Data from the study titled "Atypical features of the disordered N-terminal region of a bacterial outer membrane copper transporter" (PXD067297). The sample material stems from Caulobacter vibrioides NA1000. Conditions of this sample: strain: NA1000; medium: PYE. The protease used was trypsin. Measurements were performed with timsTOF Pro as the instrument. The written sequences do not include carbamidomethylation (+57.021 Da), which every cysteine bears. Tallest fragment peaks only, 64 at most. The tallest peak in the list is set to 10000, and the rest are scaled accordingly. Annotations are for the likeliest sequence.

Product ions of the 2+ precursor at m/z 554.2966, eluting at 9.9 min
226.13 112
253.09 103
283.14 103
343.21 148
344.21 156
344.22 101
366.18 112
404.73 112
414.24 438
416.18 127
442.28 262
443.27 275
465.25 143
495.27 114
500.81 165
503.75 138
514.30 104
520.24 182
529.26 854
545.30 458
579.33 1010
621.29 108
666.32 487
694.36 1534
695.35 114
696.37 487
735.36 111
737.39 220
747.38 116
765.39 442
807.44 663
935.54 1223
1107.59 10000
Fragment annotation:
343.21  y(3) +PAR
442.28  y(4) +V
579.33  y(5) +H
694.36  y(6) +D
807.44  y(7) +I
935.54  y(8) +K
414.24  b(4)
529.26  b(5) +D
666.32  b(6) +H
765.39  b(7) +V
283.14  b(3)-18
747.38  b(7)-18
737.39  a(7)
545.30  p-18^2+
1107.59  p
366.18  int(IDH)
Putative peptide: GN[Deamidated]KIDHVPAR
Certainty: fairly confident, 95%
Lower-ranked matches: none
PTMs: deamidation on N2
Explained intensity: 87%
Backbone bonds with an ion: 6 of 9
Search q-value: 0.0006
From protein: TonB-dependent receptor (CCNA_01859, A0A0H3C8C8)
Location: 571-580